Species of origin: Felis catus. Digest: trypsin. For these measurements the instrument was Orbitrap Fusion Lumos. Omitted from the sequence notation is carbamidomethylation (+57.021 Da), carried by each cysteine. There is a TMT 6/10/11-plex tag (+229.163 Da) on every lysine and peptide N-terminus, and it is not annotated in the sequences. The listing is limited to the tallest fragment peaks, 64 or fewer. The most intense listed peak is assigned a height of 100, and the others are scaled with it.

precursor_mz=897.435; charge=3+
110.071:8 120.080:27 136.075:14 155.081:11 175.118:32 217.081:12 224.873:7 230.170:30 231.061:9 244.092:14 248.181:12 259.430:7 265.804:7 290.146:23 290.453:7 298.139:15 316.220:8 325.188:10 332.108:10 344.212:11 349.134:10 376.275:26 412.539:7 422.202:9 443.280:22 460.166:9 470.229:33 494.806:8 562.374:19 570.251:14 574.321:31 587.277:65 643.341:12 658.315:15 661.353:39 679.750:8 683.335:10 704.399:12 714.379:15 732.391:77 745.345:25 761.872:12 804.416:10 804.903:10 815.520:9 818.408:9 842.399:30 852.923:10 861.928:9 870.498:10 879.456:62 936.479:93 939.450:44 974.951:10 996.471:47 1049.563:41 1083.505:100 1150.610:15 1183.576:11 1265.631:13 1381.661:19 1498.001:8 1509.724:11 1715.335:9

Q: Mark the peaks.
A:
ion	m/z
immonium F	120.080
GP internal	155.081
y1	175.118
TD internal	217.081
tag ion	230.170
DD internal	231.061
DQ internal	244.092
y2	290.146
PAE internal	298.139
a1	316.220
TDD internal	332.108
b1	344.212
b2	443.280
TDDQ internal	460.166
y9++	470.229
y5-NH3	570.251
b3	574.321
y5	587.277
b4-H2O	643.341
y6	658.315
b4	661.353
a5	704.399
b5-H2O	714.379
b5	732.391
y7	745.345
y8	842.399
b6	879.456
b7	936.479
y9	939.450
y10	996.471
b8	1049.563
y11	1083.505
b9	1150.610
b10	1265.631

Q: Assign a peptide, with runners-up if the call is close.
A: NVMSAFGLTDDQVSGPPSAPAEDR
Confidence: high

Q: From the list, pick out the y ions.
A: y1, y2, y5, y6, y7, y8, y9, y10 and y11.

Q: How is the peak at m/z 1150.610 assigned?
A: What appears at m/z 1150.610 is b9, namely the first 9 residues (NVMSAFGLT), charge 1+.

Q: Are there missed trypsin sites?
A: None.